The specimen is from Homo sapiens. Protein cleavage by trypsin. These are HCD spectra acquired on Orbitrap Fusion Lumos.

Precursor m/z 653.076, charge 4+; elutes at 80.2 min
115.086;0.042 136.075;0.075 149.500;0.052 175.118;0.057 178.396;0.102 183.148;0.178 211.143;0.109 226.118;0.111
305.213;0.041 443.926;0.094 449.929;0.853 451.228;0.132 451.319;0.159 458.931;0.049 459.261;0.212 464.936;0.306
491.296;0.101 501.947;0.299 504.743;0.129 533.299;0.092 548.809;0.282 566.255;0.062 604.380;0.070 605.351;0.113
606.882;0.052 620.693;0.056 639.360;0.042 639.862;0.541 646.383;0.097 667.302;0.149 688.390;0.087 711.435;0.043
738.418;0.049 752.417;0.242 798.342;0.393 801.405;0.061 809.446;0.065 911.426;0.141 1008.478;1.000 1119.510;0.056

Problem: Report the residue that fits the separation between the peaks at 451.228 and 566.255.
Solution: A gap of 115.027 fits aspartate (D), residue mass 115.027.

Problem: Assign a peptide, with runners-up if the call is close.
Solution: [TMTpro]-EK[TMTpro]DDLS[Phospho]PQPLMTDFER
Probability correct: 99%

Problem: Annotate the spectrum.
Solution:
ion	m/z
y1	175.118
internal-PL-CO	183.148
internal-PL	211.143
y3²⁺	226.118
cleaved tag	305.213
y3	451.228
b3²⁺	491.296
y8²⁺	504.743
b4²⁺	548.809
y4	566.255
b5²⁺	605.351
b6-H3PO4²⁺	639.862
y5	667.302
b7-H3PO4²⁺	688.390
b8-H3PO4²⁺	752.417
y6	798.342
b8²⁺	801.405
y7	911.426
y8	1008.478
y9-NH3	1119.510

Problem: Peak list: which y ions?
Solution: y1, y3, y4, y5, y6, y7 and y8.